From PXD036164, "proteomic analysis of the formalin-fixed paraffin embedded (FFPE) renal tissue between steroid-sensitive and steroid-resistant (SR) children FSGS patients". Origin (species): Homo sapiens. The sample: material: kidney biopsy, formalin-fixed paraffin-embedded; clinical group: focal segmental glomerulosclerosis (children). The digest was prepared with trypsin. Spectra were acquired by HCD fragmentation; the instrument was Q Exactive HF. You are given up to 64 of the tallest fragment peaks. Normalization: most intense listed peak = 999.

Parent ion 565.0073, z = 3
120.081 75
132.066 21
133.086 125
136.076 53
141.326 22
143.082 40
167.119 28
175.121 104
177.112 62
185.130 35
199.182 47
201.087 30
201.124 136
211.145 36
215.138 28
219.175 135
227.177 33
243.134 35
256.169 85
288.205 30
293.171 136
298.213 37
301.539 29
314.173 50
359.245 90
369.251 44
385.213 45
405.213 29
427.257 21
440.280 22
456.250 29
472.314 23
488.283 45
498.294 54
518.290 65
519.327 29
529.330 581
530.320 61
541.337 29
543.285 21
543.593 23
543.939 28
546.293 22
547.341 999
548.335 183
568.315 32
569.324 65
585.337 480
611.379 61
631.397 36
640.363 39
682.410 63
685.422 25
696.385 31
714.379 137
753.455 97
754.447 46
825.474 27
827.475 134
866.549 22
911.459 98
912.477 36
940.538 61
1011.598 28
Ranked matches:
#1 AALLAELALLEPEALR - 99%
Mods: none; Chemical formula: C77H133N19O23; Matched intensity: 34%; Bond coverage: 14 of 15; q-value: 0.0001; Protein: UDP-N-acetylhexosamine pyrophosphorylase-like protein 1 (UAP1L1, Q3KQV9); Organism: Homo sapiens; Neutral mass: 1692.000 Da; Residues the ladder does not order: none
Peaks accounted for:
  175.121 y1
  288.205 y2
  359.245 y3
  488.283 y4
  585.337 y5
  293.171 y5(2+)
  714.379 y6
  827.475 y7
  940.538 y8
  1011.598 y9
  143.082 b2
  256.169 b3
  369.251 b4
  440.280 b5
  569.324 b6
  682.410 b7
  753.455 b8
  866.549 b9
  568.315 y5-17
  541.337 a6
  298.213 ALL internal
  314.173 LAE internal
  427.257 LLAE internal